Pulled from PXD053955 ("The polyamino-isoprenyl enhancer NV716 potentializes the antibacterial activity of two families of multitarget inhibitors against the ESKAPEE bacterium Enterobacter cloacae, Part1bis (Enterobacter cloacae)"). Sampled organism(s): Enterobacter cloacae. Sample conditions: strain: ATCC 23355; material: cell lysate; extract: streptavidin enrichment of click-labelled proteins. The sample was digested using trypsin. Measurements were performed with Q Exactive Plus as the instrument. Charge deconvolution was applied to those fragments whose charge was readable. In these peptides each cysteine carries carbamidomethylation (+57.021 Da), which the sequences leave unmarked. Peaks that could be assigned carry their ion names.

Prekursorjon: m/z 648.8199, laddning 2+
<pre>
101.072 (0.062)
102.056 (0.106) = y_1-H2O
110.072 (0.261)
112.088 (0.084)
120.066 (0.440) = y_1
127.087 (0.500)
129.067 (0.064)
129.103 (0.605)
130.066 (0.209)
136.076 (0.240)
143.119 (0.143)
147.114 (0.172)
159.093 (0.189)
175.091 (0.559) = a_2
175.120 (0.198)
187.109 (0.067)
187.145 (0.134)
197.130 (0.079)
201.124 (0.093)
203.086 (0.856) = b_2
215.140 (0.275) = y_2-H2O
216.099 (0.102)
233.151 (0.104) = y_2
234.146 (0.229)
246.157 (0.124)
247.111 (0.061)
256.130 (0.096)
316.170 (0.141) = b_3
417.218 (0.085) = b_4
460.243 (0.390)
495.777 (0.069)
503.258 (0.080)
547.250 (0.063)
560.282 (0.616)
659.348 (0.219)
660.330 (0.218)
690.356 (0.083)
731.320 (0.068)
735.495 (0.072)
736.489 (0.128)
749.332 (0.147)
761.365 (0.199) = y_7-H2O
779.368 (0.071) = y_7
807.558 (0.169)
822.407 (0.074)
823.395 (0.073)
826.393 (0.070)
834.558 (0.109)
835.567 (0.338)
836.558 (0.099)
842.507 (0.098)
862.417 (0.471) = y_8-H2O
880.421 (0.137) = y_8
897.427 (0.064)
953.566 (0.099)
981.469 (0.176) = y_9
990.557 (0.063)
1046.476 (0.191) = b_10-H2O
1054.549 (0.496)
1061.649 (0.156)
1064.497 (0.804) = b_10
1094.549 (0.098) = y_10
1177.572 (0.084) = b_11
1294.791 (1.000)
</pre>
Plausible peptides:
#1 AMLTTSSDKEIT [0.99]
Chemical formula: C53H93N13O22S
Theoretical neutral mass: 1295.6279 Da
Share of listed intensity explained: 35%
Backbone bonds with an ion: 6 of 11
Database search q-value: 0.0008
Measured neutral mass: 1295.625 Da
Residues whose order the peaks leave open: A1-M2, S6-E10